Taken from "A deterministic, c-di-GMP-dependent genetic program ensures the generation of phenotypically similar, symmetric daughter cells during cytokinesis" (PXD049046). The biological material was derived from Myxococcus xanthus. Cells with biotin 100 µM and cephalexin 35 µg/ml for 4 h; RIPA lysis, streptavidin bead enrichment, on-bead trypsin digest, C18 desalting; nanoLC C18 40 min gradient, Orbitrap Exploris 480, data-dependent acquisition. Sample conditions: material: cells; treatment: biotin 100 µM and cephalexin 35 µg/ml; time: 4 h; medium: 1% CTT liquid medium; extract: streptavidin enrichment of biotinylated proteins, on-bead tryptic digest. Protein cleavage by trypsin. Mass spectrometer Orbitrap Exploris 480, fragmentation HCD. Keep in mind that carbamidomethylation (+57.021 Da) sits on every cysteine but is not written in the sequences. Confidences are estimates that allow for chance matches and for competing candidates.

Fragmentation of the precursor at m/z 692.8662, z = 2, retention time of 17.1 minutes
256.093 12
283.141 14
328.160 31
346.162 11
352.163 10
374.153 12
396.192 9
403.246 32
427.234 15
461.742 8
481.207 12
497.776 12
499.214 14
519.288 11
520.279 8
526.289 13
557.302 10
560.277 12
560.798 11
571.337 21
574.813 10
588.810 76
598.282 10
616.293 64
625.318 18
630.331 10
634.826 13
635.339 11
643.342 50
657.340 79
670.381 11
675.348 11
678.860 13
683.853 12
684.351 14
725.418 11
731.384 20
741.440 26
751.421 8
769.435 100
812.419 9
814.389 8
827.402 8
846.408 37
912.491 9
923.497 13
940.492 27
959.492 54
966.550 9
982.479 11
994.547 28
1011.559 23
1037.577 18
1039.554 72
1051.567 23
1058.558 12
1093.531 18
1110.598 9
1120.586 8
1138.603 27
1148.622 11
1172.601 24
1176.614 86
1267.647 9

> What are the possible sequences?
VFRPAPTPGAGSEV
Est. probability: 0.98

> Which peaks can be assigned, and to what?
  283.14 internal-PGAG
  403.25 b3
  497.78 b10^2
  499.21 internal-PGAGSE
  526.29 b11^2
  560.80 b12-H2O^2
  571.34 b5
  598.28 y7-H2O
  616.29 y7
  625.32 b13-H2O^2
  634.83 y13-NH3^2
  643.34 y13^2
  683.85 p-H2O^2
  684.35 p-NH3^2
  741.44 a7
  751.42 b7-H2O
  769.44 b7
  814.39 y9
  923.50 b9
  966.55 a10
  982.48 y11
  994.55 b10
  1051.57 b11
  1110.60 a12
  1120.59 b12-H2O
  1138.60 b12
  1267.65 b13
Probably co-isolated: NVNVLDTGNVANR (2+, m/z 693.36): b3 328.16, y6 630.33, y7 731.38, y8 846.41, y9 959.49, y10 1058.56, y11 1172.60